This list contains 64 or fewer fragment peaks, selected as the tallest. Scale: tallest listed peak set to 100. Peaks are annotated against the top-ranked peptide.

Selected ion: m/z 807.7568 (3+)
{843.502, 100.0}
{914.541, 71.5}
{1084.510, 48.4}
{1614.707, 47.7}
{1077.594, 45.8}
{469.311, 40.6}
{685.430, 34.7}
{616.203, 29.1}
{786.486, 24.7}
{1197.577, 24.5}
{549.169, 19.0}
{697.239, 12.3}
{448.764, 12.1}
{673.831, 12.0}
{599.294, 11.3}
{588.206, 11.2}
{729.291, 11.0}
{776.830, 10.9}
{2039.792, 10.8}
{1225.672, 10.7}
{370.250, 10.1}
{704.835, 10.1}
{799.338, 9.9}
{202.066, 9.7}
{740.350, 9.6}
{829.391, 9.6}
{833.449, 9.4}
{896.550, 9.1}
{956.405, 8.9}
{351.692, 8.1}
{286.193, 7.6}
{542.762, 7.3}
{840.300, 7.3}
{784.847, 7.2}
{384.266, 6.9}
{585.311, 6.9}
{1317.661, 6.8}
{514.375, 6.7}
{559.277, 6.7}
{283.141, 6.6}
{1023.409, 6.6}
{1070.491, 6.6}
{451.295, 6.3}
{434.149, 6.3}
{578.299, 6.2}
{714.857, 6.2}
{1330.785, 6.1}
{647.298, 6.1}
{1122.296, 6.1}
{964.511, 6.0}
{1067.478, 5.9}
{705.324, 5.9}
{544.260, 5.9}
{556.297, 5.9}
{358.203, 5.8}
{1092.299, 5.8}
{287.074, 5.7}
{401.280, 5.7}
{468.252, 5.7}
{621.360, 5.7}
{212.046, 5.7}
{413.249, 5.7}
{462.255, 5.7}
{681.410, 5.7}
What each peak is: {"y3": 401.280, "y4": 514.375, "y6": 685.430, "y7": 786.486, "y8": 843.502, "y9": 914.541, "y10": 1077.594, "b3": 370.250, "b4": 469.311, "b9": 1084.510, "b9^2+": 542.762, "b10": 1197.577, "b10^2+": 599.294, "y3-NH3": 384.266, "y8-H2O^2+": 413.249, "y9-H2O^2+": 448.764, "b4-H2O": 451.295, "b9-NH3": 1067.478, "int PNC[+57.0215]DE": 616.203}
Ranked matches:
#1 KIQVPNC[+57.0215]DEIFYAGTGNLLLR, 99%
PTMs: carbamidomethylation on C7
Formula: C108H173N29O32S
Calculated monoisotopic mass: 2420.2522 Da
Intensity explained: 56%
From protein: Coatomer subunit alpha (Copa, Q8CIE6)
Protein positions: 447-467
Measured neutral mass: 2420.249 Da
Residues whose order the peaks leave open: K1-Q3, P5-E9, G16-N17, L19-R21

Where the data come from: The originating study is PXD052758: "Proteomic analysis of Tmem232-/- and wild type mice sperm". Sample from Mus musculus. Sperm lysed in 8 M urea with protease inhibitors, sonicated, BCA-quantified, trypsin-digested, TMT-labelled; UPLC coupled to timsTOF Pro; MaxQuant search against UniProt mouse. Experimental condition: material: sperm from caudal epididymis; time: 8 weeks old; multiplexed genotypes: Tmem232 knockout and wild type. Cleavage enzyme: trypsin. The measurements were made on timsTOF Pro. Fragments with a clear isotope pattern were recalculated as singly charged ions.